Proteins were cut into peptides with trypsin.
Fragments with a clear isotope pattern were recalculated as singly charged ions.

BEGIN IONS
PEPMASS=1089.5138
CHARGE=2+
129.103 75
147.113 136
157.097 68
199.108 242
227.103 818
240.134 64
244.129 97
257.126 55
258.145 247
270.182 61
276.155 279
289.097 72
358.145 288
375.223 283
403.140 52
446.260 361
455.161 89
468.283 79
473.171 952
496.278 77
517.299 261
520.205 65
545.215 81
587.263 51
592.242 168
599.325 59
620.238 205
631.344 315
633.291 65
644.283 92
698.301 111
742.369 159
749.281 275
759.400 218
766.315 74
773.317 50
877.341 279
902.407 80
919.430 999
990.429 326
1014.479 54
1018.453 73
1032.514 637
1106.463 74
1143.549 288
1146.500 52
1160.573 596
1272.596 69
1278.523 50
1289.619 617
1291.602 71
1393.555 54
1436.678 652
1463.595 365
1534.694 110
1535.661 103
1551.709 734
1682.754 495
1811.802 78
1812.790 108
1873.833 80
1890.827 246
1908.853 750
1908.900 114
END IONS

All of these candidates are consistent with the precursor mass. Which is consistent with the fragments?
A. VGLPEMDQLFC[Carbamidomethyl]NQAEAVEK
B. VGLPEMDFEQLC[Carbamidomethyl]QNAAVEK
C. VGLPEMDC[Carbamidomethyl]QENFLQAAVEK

B, VGLPEMDFEQLC[Carbamidomethyl]QNAAVEK.

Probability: 0.99
Matched peaks: 147.113 (y1 +K) | 276.155 (y2 +E) | 375.223 (y3 +V) | 446.260 (y4 +A) | 517.299 (y5 +A) | 631.344 (y6 +N) | 759.400 (y7 +Q) | 919.430 (y8 +C[Carbamidomethyl]) | 1032.514 (y9 +L) | 1160.573 (y10 +Q) | 1289.619 (y11 +E) | 1436.678 (y12 +F) | 1551.709 (y13 +D) | 1682.754 (y14 +M) | 1811.802 (y15 +E) | 1908.853 (y16 +P) | 157.097 (b2 +VG) | 270.182 (b3 +L) | 496.278 (b5 +PE) | 1018.453 (b9) | 258.145 (y2-H2O) | 742.369 (y7-NH3) | 902.407 (y8-NH3) | 1143.549 (y10-NH3) | 1272.596 (y11-NH3) | 1534.694 (y13-NH3) | 1890.827 (y16-H2O) | 129.103 (a2) | 468.283 (a5) | 199.108 (PE-CO internal) | 227.103 (PE internal) | 257.126 (NAA internal) | 289.097 (C[Carbamidomethyl]Q internal) | 358.145 (PEM internal) | 403.140 (C[Carbamidomethyl]QN internal) | 473.171 (PEMD internal) | 520.205 (DFEQ internal) | 620.238 (PEMDF internal) | 749.281 (PEMDFE internal)